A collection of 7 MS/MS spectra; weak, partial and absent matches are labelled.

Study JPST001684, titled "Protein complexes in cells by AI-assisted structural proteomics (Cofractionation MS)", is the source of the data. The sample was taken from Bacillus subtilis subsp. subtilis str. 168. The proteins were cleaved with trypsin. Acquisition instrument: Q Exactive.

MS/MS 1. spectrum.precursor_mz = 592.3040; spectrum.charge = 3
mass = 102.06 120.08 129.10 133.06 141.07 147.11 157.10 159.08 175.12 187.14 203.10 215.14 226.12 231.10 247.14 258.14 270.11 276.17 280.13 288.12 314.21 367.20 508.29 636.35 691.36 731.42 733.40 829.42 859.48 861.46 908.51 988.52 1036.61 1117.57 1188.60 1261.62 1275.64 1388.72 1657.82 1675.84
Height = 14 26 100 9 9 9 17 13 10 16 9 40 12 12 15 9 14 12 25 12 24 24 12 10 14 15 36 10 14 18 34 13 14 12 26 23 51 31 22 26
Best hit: none found

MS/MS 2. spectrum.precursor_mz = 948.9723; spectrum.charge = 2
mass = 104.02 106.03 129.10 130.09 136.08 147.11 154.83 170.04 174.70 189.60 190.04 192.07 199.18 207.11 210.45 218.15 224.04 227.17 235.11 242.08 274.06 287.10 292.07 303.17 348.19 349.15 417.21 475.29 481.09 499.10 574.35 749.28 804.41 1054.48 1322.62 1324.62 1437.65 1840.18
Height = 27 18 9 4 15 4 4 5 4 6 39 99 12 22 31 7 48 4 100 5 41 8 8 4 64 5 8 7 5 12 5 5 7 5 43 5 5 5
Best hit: AYIINPGNSYDDVASVAK
Reliability: 0.90
Elemental formula: C84H129N21O29
Backbone bonds with an ion: 8 of 17
Source protein: DNA polymerase I (polA, O34996)
Location: 402-419
Organism: Bacillus subtilis
Termini: one end was not made by the enzyme
Ion assignments:
y1 147.11
y2 218.15
y5 475.29
y6 574.35
y8 804.41
y13 1322.62
b2 235.11
b3 348.19
y1-H2O 129.10
y1-NH3 130.09
a2 207.11
immonium Y 136.08

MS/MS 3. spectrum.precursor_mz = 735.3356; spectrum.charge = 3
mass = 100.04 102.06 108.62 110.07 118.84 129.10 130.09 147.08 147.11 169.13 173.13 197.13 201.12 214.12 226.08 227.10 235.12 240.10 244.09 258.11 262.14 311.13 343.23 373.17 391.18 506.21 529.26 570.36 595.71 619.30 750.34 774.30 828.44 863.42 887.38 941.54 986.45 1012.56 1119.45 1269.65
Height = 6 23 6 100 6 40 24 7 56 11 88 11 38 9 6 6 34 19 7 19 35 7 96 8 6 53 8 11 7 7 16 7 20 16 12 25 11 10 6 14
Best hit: HPETGEVLVNENELIDEDK with an aluminium ion in place of three protons (+23.958 Da); the site is not settled
Reliability: 0.90
Source protein: DNA-directed RNA polymerase subunit beta' (rpoC, P37871)
Location: 854-872
Organism: Bacillus subtilis
Ion assignments:
y1 147.11
y2 262.14
y3 391.18
y4 506.21
y5 619.30
b2 235.12
b7 774.30
b8 887.38
b9 986.45
y1-H2O 129.10
y1-NH3 130.09
y3-H2O 373.17
immonium E 102.06
immonium H 110.07

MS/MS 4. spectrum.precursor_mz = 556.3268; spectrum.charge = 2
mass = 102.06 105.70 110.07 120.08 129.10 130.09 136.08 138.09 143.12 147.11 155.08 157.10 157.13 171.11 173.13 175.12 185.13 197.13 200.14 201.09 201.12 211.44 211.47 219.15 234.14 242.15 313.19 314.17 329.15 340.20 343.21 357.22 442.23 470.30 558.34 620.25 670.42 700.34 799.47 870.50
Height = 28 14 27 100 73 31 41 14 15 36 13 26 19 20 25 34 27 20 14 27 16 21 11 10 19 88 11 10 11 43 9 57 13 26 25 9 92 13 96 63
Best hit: AGLAEISLPAR[Methyl]
Reliability: 0.50
Ion assignments:
y3 357.22
y4 470.30
y6 670.42
y7 799.47
y8 870.50
b3 242.15
b4 313.19
b5 442.23
y3-NH3 340.20
internal LAE 314.17
immonium E 102.06

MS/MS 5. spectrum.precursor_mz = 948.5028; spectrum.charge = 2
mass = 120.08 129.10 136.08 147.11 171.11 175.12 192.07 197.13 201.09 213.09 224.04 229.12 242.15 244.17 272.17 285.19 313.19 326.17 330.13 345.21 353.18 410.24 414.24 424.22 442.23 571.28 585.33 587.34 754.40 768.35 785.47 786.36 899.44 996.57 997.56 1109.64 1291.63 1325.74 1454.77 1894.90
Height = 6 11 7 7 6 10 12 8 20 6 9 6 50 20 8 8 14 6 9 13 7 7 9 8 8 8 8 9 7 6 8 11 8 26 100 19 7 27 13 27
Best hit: AGLAEESQIPN[Deamidated]VVLETPK
Reliability: 0.98
Elemental formula: C83H138N20O30
Backbone bonds with an ion: 11 of 17
Source protein: Arginine--tRNA ligase (argS, P46906)
Location: 22-39
Organism: Bacillus subtilis
Ion assignments:
y1 147.11
y2 244.17
y3 345.21
y5 587.34
y7 785.47
y9 997.56
y12 1325.74
y13 1454.77
b3 242.15
b4 313.19
b5 442.23
b6 571.28
b8 786.36
b9 899.44
y1-H2O 129.10
b5-H2O 424.22
b8-H2O 768.35
b13-H2O 1291.63
a4 285.19
a5 414.24
internal GL 171.11
internal AE 201.09
internal PN[Deamidated] 213.09
internal AEE 330.13

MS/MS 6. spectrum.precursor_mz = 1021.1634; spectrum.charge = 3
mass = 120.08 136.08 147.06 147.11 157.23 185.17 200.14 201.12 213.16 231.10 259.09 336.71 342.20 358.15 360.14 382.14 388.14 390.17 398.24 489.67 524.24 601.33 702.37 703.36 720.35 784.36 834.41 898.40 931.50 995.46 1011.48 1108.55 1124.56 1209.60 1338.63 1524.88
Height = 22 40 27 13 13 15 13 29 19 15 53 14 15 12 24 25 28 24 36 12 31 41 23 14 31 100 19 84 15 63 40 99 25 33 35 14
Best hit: DLC[+71.0371]LQHDVLTEEELDIILNPYEM[+15.9949]TK
Reliability: 0.90
Source protein: Aspartate ammonia-lyase (ansB, P26899)
Location: 440-464
Organism: Bacillus subtilis
Ion assignments:
y1 147.11
y4 524.24
y6 784.36
y7 898.40
y8 1011.48
y9 1124.56
b8 995.46
b9 1108.55
b10 1209.60
b11 1338.63
y6-CH4SO 720.35
a2 201.12
internal VL-CO 185.17
internal VL 213.16
internal TE 231.10
internal EE 259.09
internal LDI 342.20
internal TEE 360.14
internal EEE 388.14
internal PYE 390.17
immonium Y 136.08

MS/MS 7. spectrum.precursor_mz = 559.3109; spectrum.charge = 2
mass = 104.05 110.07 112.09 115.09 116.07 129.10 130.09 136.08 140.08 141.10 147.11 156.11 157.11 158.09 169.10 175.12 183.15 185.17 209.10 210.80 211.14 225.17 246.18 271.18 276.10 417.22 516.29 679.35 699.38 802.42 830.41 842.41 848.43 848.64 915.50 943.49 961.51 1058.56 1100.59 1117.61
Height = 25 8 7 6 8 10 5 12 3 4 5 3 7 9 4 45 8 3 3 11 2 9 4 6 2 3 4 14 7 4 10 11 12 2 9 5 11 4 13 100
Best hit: RIAE[Methyl]GASMLR
Reliability: 0.85
Elemental formula: C46H84N16O14S
Backbone bonds with an ion: 5 of 9
Source protein: Pyridoxal 5'-phosphate synthase subunit PdxS (pdxS, P37527)
Location: 138-147
Organism: Bacillus subtilis
Ion assignments:
y1 175.12
y8 848.43
y9 961.51
b7 699.38
b8 830.41
b9 943.49
y1-H2O 157.11
y1-NH3 158.09
y2-NH3 271.18
a8 802.42
a9 915.50
parent 1117.61
immonium M 104.05
immonium R-NH3 112.09